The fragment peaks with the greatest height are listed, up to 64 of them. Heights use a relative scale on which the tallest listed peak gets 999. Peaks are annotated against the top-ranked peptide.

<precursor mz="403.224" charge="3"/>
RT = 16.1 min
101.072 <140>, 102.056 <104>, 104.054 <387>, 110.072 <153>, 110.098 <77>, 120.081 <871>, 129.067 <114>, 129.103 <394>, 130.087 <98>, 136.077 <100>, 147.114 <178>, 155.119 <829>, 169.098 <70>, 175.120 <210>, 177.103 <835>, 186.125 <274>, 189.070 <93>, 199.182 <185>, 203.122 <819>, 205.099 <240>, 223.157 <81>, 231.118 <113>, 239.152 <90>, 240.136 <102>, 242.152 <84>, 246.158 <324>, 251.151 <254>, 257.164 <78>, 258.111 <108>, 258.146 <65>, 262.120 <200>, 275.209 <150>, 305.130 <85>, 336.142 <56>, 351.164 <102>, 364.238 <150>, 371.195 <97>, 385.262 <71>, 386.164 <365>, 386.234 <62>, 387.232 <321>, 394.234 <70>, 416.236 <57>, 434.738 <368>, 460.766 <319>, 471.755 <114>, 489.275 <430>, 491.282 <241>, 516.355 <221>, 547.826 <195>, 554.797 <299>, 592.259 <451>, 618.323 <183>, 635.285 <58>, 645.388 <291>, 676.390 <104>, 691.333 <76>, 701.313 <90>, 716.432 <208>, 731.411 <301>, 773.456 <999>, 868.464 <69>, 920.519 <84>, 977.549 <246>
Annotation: y1 = 147.114; y2 = 275.209; y4 = 516.355; y6 = 716.432; y7 = 773.456; y7^2+ = 387.232; y8 = 920.519; y8^2+ = 460.766; y9 = 977.549; y9^2+ = 489.275; y10^2+ = 554.797; b2 = 231.118; y1-H2O = 129.103; y1-NH3 = 130.087; a2 = 203.122; internal GA = 129.067; internal GF-CO = 177.103; internal MG = 189.070; internal GF = 205.099; internal IQ = 242.152; internal QK = 257.164; internal GAE = 258.111; internal GFG = 262.120; internal MGF = 336.142; internal EIQ = 371.195; immonium Q = 101.072; immonium E = 102.056; immonium M = 104.054; immonium F = 120.081
Sequences that fit:
1. VMGFGAEIQKK (0.99)
Mods: none
Formula: C54H90N14O15S
Intensity explained: 57%
Bond coverage: 8 of 10
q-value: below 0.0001
Protein: ATP-dependent Clp protease ATP-binding subunit ClpX (clpX, A0A8S0WKL2)
Organism: Acididesulfobacillus acetoxydans

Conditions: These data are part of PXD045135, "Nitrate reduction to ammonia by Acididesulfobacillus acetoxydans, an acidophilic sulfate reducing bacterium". Sample organism: Acididesulfobacillus acetoxydans. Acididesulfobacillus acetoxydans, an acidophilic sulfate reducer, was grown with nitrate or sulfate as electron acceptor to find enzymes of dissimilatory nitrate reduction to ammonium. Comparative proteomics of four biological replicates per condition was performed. Sample details: strain: DSM 29876; material: cells; medium: anoxic basal medium with glycerol and yeast extract; time: mid-exponential phase; treatment: nitrate as electron acceptor (20 mM nitrate). Cleaved with trypsin. Setup: Orbitrap Exploris 480, HCD.